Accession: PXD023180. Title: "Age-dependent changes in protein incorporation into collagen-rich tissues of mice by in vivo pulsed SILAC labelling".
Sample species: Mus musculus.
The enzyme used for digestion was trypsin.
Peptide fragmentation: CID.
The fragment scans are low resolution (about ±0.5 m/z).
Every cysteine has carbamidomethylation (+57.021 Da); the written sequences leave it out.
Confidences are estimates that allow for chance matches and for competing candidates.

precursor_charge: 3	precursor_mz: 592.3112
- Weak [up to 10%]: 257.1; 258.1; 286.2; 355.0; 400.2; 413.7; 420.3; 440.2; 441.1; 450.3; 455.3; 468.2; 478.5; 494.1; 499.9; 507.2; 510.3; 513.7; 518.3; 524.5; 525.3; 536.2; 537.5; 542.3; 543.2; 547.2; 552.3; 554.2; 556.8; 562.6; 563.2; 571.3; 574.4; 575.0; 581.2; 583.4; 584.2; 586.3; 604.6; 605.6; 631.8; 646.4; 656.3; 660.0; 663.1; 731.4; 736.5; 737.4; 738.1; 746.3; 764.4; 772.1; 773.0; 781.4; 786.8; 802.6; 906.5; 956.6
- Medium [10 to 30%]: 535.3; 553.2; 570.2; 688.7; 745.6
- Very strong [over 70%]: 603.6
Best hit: unknown
Observed mass: 1773.912 Da